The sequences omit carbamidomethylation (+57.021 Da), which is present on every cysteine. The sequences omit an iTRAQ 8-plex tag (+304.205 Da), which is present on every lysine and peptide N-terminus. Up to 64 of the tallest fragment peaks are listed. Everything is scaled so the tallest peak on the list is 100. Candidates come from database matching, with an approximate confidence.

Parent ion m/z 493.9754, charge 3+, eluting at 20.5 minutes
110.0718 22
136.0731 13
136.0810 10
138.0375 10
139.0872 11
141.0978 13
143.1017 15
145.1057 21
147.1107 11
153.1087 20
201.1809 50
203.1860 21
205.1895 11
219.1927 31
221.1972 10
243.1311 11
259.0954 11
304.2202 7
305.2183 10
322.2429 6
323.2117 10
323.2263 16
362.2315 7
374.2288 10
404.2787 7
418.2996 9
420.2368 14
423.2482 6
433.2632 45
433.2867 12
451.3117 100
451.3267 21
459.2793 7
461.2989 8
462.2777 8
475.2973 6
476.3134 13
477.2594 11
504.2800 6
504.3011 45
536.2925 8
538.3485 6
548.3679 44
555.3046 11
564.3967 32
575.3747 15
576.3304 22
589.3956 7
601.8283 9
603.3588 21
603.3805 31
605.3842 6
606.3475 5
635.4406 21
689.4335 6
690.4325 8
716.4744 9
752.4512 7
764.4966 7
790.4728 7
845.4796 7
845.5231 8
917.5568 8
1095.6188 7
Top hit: QAVIEAIK
P(correct): 0.99
Modifications: only the fixed ones
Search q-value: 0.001
Measured neutral mass: 1478.904 Da
Residues the ladder does not order: none
Fragment annotation: 451.3117 = y1 | 564.3967 = y2 | 635.4406 = y3 | 764.4966 = y4 | 433.2632 = b1 | 504.3011 = b2 | 603.3805 = b3 | 716.4744 = b4 | 374.2288 = y4-NH3^2+ | 476.3134 = a2 | 575.3747 = a3

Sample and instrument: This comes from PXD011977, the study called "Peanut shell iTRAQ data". The sample derives from Arachis hypogaea. Conditions of this sample: run type: fraction series; material: shell; extract: high-pH reversed-phase peptide fraction; itraq channels: mixed treatment conditions. Digestion enzyme: trypsin. Spectrometer: TripleTOF 5600.